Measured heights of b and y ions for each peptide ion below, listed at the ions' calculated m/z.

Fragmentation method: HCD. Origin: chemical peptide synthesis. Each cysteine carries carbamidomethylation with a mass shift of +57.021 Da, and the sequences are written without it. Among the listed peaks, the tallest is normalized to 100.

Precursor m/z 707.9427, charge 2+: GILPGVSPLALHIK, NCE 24
> mz: 171.113, int: 7 (b2+)
> mz: 284.197, int: 7 (b3+)
> mz: 397.256, int: 1 (y3+)
> mz: 537.340, int: 3 (b6+)
> mz: 566.348, int: 100 (y11++)
> mz: 622.890, int: 17 (y12++)
> mz: 624.372, int: 1 (b7+)
> mz: 791.514, int: 6 (y7+)
> mz: 878.546, int: 8 (y8+)
> mz: 977.614, int: 1 (y9+)
> mz: 1034.636, int: 3 (y10+)
> mz: 1131.688, int: 18 (y11+)

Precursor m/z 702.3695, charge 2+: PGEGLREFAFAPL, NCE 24
> mz: 229.155, int: 100 (y2+)
> mz: 284.124, int: 1 (b3+)
> mz: 300.192, int: 12 (y3+)
> mz: 479.243, int: 2 (b9++)
> mz: 552.777, int: 7 (b10++)
> mz: 588.296, int: 17 (b11++)
> mz: 636.822, int: 5 (b12++)
> mz: 957.479, int: 3 (b9+)
> mz: 1104.547, int: 8 (b10+)
> mz: 1175.584, int: 44 (b11+)

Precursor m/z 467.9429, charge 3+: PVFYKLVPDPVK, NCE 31
> mz: 147.113, int: 24 (y1+)
> mz: 197.128, int: 46 (b2+)
> mz: 246.181, int: 5 (y2+)
> mz: 278.160, int: 19 (y5++)
> mz: 318.181, int: 2 (b5++)
> mz: 327.695, int: 2 (y6++)
> mz: 343.234, int: 100 (y3+)
> mz: 344.197, int: 21 (b3+)
> mz: 374.723, int: 13 (b6++)
> mz: 424.257, int: 11 (b7++)
> mz: 448.284, int: 5 (y8++)
> mz: 458.261, int: 9 (y4+)
> mz: 507.260, int: 8 (b4+)
> mz: 529.816, int: 4 (y9++)
> mz: 530.297, int: 7 (b9++)
> mz: 555.314, int: 83 (y5+)
> mz: 603.350, int: 10 (y10++)
> mz: 635.355, int: 9 (b5+)
> mz: 652.884, int: 5 (y11++)
> mz: 654.382, int: 16 (y6+)
> mz: 748.439, int: 9 (b6+)
> mz: 767.466, int: 11 (y7+)
> mz: 847.508, int: 5 (b7+)
> mz: 895.561, int: 4 (y8+)
> mz: 1058.625, int: 1 (y9+)
> mz: 1059.587, int: 3 (b9+)